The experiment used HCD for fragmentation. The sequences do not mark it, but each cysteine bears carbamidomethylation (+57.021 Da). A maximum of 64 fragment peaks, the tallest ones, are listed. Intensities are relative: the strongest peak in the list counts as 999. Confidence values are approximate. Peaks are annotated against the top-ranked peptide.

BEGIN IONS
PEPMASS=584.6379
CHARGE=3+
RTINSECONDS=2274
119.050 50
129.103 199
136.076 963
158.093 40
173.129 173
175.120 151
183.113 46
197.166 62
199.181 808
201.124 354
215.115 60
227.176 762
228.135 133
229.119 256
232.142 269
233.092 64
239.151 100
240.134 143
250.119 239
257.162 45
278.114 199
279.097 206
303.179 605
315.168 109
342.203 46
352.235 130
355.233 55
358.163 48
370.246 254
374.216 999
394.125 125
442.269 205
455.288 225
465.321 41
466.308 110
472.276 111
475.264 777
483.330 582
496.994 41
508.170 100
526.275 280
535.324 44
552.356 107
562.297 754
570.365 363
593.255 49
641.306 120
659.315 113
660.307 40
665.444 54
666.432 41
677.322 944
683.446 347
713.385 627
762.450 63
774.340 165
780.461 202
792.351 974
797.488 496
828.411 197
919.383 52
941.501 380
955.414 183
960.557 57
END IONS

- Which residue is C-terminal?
  Arginine (R)

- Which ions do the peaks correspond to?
  136.076 is imm. Y, 158.093 is y1-17, 173.129 is internal LS-28, 175.120 is y1, 183.113 is internal LS-18, 199.181 is internal IL-28, 201.124 is internal LS, 215.115 is y2-17, 227.176 is internal IL, 228.135 is internal LN, 232.142 is y2, 239.151 is b2-18, 240.134 is b2-17, 250.119 is internal NY-28, 257.162 is b2, 278.114 is internal NY, 279.097 is internal YD, 303.179 is y3, 315.168 is internal SLN, 352.235 is b3-18, 355.233 is internal QIL, 370.246 is b3, 374.216 is y4, 394.125 is internal YDD, 442.269 is internal QILS, 465.321 is b4-18, 466.308 is b4-17, 475.264 is y5, 483.330 is b4, 508.170 is internal NYDD, 552.356 is b5-18, 562.297 is y6, 570.365 is b5, 659.315 is y7-18, 677.322 is y7, 683.446 is b6, 774.340 is y8-18, 780.461 is b7-17, 792.351 is y8, 797.488 is b7, 955.414 is y9, 960.557 is b8

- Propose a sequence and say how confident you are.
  {"KQILSLNYDDSTAAGR": "99%"}

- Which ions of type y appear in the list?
  y1, y2, y3, y4, y5, y6, y7, y8 and y9.

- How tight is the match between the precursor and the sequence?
  Theory gives m/z 584.6356; the error is then +3.9 ppm.

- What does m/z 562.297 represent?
  m/z 562.297 is due to y6, that is, the last 6 residues (STAAGR), charge 1+.